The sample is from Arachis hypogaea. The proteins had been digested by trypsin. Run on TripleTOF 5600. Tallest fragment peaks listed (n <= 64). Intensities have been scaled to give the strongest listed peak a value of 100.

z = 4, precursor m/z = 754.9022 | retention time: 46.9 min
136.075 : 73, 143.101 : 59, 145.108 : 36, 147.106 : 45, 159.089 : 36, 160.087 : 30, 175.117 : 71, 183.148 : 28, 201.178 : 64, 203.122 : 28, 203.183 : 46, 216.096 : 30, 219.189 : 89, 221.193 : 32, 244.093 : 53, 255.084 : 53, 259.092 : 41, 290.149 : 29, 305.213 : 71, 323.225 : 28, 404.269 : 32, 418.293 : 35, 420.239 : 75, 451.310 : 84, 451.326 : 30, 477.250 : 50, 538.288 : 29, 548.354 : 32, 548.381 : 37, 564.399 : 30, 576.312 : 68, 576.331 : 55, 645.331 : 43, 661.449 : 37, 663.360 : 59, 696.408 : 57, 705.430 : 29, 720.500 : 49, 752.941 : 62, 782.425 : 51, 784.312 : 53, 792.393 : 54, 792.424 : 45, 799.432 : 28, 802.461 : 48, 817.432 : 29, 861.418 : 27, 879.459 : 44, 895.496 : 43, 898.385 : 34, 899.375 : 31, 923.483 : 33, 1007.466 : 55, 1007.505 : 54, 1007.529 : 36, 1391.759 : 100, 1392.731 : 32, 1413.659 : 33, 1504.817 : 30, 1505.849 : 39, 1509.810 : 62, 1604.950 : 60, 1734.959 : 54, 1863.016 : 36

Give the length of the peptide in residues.
Peptide length = 21 residues.

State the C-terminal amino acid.
It is arginine (R).

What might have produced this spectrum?
#1 [+304.2054]-DGVSESQFQMVLGEELQDLK[+304.2054]R - 0.99

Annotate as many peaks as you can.
175.117 → y1+
720.500 → y3+
1391.759 → y9+
752.941 → y10++
802.461 → y11++
1734.959 → y12+
1863.016 → y13+
420.239 → b1+
576.331 → b3+
663.360 → b4+
792.393 → b5+
1007.505 → b7+
1413.659 → b10+
861.418 → b6-H2O+
305.213 → tag ion

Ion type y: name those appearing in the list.
y1, y3, y9, y10, y11, y12 and y13.